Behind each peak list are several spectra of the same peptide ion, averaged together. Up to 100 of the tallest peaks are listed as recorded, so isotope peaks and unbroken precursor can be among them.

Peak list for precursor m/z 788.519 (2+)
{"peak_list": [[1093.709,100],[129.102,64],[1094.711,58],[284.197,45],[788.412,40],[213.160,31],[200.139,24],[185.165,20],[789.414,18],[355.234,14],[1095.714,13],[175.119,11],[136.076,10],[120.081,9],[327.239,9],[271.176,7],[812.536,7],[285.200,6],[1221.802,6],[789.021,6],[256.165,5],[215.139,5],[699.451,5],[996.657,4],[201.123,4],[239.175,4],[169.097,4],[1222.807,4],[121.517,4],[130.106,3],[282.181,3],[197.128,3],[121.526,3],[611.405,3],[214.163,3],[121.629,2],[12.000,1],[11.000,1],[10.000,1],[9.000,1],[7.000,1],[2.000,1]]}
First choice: VLAAKPAIIALQIVR, probability 99%
Mods: none | Molecular formula: C74H134N20O17 | Theoretical neutral mass: 1575.0236 Da | Intensity explained: 68% | Source protein: Periplasmic pH-dependent serine endoprotease DegQ (degQ, P39099) | Location: 431-445
Interpreted peaks: int. PA at 169.10; y1 at 175.12; a2 at 185.17; int. AK at 200.14; b2 at 213.16; b2 iso1 at 214.16; int. LAA at 256.17; int. AAK at 271.18; int. PAI at 282.18; b3 at 284.20; b3 iso1 at 285.20; a4 at 327.24; b4 at 355.23; y11^2 at 611.41; y6 at 699.45; y7 at 812.54; y9 at 996.66; y10 at 1093.71; y10 iso1 at 1094.71; y10 iso2 at 1095.71; y11 at 1221.80; y11 iso1 at 1222.81

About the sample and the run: This one is from Escherichia coli. Tandem mass spectra were obtained by HCD.